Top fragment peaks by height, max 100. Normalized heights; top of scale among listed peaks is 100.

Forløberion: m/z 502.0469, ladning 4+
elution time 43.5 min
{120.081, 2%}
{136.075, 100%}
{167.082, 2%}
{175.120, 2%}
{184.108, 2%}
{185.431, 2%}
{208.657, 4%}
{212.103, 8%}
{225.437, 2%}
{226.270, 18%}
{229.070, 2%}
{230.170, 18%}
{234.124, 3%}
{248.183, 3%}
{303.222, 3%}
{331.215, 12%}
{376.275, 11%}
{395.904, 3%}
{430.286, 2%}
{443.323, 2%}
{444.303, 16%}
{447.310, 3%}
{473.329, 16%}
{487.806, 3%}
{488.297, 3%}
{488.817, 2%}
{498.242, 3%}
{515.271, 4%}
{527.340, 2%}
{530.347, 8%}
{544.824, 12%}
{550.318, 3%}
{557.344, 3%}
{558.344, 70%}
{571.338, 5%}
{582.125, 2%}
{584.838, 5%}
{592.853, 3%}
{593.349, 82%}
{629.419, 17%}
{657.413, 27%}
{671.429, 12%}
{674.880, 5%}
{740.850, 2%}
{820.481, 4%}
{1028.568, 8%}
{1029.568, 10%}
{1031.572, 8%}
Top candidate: [+229.1629]-TINVYPNFRPTPK[+229.1629]
Estimated probability: 0.99
Alternatives: -
Modifications: a TMT 6/10/11-plex tag on the N-terminus and a TMT 6/10/11-plex tag on K13
Molecular formula: C88[13C]8H151N21[15N]2O23
Intensity explained: 83%
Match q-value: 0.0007
Protein: NADH dehydrogenase [ubiquinone] 1 beta subcomplex subunit 4 (NDUFB4, O95168)
Species: Homo sapiens
Neutral mass: 2004.158 Da
Order not shown by the fragments: F8-R9, P10-T11
Annotated peaks:
- 376.275: y1 +K[+229.1629]
- 473.329: y2 +P
- 671.429: y4 +PT
- 487.806: y6^2+ +FR
- 544.824: y7^2+ +N
- 593.349: y8^2+ +P
- 395.904: y8^3+
- 674.880: y9^2+ +Y
- 331.215: b1 +[+229.1629]-T
- 444.303: b2 +I
- 558.344: b3 +N
- 657.413: b4 +V
- 820.481: b5 +Y
- 1031.572: b7 +PN
- 557.344: y3-17
- 584.838: y8-17^2+
- 303.222: a1
- 530.347: a3
- 629.419: a4
- 184.108: int PN-28
- 212.103: int PN
- 515.271: int PNFR
- 120.081: F immonium
- 136.075: Y immonium
- 230.170: whole tag

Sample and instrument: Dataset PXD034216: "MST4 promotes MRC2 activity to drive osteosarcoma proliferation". Source species: Homo sapiens. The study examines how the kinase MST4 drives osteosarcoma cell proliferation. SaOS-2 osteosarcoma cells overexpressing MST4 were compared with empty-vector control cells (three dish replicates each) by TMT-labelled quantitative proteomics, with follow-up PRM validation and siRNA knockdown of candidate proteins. Experimental condition: strain: SaOS-2; material: osteosarcoma cells; tmt mix: MST4 overexpression and empty vector control, three replicates each. Proteolysis was carried out with trypsin. Acquisition: HCD on Orbitrap Fusion.